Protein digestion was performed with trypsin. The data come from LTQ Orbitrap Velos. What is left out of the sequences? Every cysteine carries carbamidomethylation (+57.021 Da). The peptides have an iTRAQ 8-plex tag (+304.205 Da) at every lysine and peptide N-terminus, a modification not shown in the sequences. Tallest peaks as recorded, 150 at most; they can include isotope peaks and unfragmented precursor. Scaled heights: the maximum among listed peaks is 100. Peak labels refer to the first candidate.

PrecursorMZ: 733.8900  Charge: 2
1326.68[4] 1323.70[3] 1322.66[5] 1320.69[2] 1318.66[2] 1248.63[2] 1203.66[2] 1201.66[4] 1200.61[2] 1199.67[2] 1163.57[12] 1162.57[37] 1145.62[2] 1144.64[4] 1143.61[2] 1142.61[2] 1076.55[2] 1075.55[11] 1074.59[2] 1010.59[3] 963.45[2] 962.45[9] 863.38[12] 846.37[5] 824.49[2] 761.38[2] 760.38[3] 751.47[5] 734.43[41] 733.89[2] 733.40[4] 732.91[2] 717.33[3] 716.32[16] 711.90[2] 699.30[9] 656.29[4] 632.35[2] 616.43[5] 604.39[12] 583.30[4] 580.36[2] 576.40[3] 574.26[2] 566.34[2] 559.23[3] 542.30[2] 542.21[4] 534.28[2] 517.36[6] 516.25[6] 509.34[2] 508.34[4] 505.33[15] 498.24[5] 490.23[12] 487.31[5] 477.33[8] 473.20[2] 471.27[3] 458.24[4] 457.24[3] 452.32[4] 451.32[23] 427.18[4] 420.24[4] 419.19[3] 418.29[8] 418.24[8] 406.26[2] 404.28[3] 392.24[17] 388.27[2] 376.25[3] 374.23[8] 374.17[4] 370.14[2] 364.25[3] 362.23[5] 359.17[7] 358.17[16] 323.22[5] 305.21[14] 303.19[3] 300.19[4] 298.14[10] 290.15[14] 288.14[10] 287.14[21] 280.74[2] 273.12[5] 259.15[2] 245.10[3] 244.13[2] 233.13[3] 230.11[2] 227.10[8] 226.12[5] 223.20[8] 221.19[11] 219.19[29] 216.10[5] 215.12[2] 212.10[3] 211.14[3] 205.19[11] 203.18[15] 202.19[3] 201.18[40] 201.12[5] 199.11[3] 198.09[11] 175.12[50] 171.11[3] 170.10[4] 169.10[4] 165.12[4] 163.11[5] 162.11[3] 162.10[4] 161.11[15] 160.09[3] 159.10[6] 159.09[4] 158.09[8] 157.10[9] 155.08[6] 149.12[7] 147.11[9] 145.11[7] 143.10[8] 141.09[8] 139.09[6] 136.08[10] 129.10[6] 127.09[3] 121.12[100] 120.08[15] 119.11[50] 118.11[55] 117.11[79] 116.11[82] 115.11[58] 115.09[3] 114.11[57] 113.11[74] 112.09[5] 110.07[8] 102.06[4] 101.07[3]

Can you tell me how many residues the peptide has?
It has 10 residues.

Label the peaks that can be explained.
* 121.12 = reporter
* 116.11 = reporter
* 117.11 = reporter
* 113.11 = reporter
* 115.11 = reporter
* 114.11 = reporter
* 118.11 = reporter
* 119.11 = reporter
* 175.12 = y1
* 392.24 = b1
* 716.32 = y6
* 505.33 = b2
* 290.15 = y2
* 604.39 = b3
* 490.23 = y4
* 863.38 = y7
* 1075.55 = y9
* 298.14 = PEA internal
* 699.30 = y6-NH3
* 962.45 = y8
* 158.09 = y1-NH3
* 477.33 = a2
* 112.09 = Imm-R-NH3
* 751.47 = b4
* 846.37 = y7-NH3
* 273.12 = y2-NH3
* 487.31 = b2-H2O
* 542.21 = PEAEN[Deamidated] internal
* 374.17 = FPE internal
* 427.18 = PEAE internal
* 102.06 = Imm-E
* 419.19 = y3
* 717.33 = y6 M+1
* 576.40 = a3
* 364.25 = a1
* 473.20 = y4-NH3
* 963.45 = y8 M+1
* 1076.55 = y9 M+1

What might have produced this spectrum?
SLVFPEAEN[Deamidated]R
Confidence: 0.99

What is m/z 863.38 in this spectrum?
The annotation at m/z 863.38 is y7, which stands for the last 7 residues (FPEAENR), charge 1+.

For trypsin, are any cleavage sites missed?
There are none.